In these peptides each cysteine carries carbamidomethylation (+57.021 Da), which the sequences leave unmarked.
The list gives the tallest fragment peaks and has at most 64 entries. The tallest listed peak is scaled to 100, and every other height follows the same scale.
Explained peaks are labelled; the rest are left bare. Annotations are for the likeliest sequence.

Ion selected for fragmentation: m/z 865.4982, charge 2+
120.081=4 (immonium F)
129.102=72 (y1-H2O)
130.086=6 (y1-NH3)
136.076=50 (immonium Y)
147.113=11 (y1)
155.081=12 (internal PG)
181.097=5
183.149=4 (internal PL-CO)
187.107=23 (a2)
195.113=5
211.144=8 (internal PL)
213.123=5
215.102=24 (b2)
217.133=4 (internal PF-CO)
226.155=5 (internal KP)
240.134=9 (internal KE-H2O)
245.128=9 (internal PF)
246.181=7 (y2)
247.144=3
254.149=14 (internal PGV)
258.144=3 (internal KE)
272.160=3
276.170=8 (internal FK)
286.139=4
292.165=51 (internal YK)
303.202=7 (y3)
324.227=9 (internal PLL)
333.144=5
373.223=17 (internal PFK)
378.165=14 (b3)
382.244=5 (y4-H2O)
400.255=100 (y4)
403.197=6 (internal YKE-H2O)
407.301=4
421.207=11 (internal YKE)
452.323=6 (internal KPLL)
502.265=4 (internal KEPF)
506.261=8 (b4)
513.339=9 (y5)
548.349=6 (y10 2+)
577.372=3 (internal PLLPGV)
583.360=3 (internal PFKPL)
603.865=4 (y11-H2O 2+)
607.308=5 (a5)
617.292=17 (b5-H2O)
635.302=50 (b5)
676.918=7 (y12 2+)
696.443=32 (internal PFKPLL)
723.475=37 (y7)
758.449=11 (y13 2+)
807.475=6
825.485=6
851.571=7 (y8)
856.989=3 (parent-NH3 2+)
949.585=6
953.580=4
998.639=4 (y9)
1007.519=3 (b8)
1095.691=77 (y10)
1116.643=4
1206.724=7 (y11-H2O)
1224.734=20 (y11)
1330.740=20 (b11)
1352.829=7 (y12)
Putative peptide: DVYKEPFKPLLPGVK
Estimated confidence: 99%
Modified residues: none
Elemental formula: C84H132N18O21
Monoisotopic mass: 1728.9814 Da
Precursor error: +0.2 ppm
Matched intensity: 93%
Backbone bonds with an ion: 12 of 14
Protein match: Putrescine aminotransferase (Putrescine--2-oxoglutaricacid transaminase) (PATase) (PAT) (COPRO5265_0652, B5Y8A4)
Position in protein: 152-166
Precursor neutral mass: 1728.982 Da

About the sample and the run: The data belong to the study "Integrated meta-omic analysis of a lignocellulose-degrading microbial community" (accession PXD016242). The sample: organism: SEM1b microbial consortium (Ruminiclostridium thermocellum, Coprothermobacter proteolyticus, Methanothermobacter thermautotrophicus and others); material: cells from culture; medium: spruce cellulose medium; time: 13 h. The enzyme used for digestion was trypsin. Precursors were fragmented using HCD; instrument: Q Exactive.